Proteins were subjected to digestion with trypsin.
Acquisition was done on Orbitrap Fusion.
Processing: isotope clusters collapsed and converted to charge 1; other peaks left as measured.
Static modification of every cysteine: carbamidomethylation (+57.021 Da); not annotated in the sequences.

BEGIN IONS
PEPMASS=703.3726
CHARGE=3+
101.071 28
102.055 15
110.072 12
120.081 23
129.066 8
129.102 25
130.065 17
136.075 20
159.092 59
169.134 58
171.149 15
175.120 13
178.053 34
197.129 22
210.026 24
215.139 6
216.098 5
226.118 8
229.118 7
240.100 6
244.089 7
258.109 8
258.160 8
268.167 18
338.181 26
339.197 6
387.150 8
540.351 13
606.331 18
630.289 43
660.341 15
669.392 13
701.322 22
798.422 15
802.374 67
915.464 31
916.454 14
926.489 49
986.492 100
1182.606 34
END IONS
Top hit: KQALVEEQPVALTAYEYR
Confidence: near certain, 99%
Competing matches: none in contention
Modifications: none
Elemental formula: C95H150N24O30
Theoretical neutral mass: 2107.0950 Da
Precursor mass error: +0.5 ppm
Explained intensity: 70%
Backbone bonds with an ion: 11 of 17
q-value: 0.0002
Measured neutral mass: 2107.096 Da
Fragment annotation:
101.07 → immonium Q
102.06 → immonium E
120.08 → b2-H2O++
136.08 → immonium Y
169.13 → internal PV-CO
175.12 → y1+
197.13 → internal PV
215.14 → internal LT
226.12 → internal QP
229.12 → internal VE
258.11 → internal EQ
268.17 → internal PVA
338.18 → y2+
387.15 → internal EEQ
540.35 → b5+
630.29 → y4+
669.39 → b6+
701.32 → y5+
798.42 → b7+
802.37 → y6+
915.46 → y7+
926.49 → b8+
986.49 → y8+
1182.61 → y10+